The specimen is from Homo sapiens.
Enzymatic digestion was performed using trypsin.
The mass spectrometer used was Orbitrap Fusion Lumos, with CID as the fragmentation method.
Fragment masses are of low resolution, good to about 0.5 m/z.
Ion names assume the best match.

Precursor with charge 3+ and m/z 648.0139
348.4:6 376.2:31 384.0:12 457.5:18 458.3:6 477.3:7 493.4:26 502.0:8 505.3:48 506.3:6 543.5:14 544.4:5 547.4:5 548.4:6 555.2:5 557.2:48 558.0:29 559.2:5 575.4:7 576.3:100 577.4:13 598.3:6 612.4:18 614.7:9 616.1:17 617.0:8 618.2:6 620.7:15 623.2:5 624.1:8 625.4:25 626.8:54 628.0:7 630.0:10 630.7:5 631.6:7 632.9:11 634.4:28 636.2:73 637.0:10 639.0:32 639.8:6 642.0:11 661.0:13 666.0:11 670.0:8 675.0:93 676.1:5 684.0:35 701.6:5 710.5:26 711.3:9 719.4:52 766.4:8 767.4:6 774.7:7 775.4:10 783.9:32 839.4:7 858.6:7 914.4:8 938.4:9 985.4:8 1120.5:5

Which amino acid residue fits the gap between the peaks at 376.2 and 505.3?
Measured gap 129.1 versus residue mass 129.0: a match to glutamate (E).

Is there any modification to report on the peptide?
Yes, the peptide carries oxidation on M4 and a TMT 6/10/11-plex tag on K16.

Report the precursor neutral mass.
M = (m/z − 1.00728) × 3 = 1941.020 Da.

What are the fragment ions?
y1	376.2
y2	505.3
y3	576.3
b5	598.3
b7	839.4
b8	938.4
b10^2	555.2
b12^2	634.4
b13^2	684.0
b14^2	719.4
b15^2	783.9
y9-H2O^2	543.5
b12-H2O^2	625.4
b14-H2O^2	710.5
b13-H2O^2 or y4	675.0
b15-NH3^2 or b15-H2O^2	775.4
prec-H2O^3	642.0
y2 iso1	506.3
y3 iso1	577.4

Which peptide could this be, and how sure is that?
AHLM(+15.99)EIQVNGGTVAEK(+229.16), 0.98